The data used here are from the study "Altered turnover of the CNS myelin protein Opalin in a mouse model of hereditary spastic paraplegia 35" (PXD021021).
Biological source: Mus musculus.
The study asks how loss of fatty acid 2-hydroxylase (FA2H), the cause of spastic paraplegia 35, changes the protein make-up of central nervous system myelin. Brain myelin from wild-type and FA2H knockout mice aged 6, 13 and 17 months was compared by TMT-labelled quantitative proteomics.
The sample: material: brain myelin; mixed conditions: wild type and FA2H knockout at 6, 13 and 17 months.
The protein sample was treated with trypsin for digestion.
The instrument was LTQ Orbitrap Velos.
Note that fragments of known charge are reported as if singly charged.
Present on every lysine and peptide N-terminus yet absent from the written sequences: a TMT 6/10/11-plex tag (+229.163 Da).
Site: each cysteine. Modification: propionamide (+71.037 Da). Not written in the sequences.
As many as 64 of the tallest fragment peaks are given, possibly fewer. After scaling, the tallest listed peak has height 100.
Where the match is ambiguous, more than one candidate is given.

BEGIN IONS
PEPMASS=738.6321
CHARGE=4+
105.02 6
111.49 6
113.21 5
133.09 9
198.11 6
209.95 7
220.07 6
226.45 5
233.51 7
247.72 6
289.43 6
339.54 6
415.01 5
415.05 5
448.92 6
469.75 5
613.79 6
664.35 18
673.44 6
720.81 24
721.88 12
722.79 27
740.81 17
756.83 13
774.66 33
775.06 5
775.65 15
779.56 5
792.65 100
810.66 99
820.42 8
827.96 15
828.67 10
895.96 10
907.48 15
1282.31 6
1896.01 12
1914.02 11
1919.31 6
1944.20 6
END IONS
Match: LTTPTYGDLNHLVSATMSGVTTCLR (90%)
Molecular formula: C124[13C]4H212N33[15N]O41S2; Mass error: -3.5 ppm; Explained intensity: 16%; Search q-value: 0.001; Precursor neutral mass: 2950.499 Da; Order taken from the database: L1-H11, L12-V13, S14-T16, G19-V20, T21-R25
Peak identities: {"664.35": "y(5)", "721.88": "b(11)²⁺", "820.42": "y(7)", "827.96": "b(13)²⁺", "907.48": "y(8)", "1896.01": "b(16)-H2O", "1914.02": "b(16)"}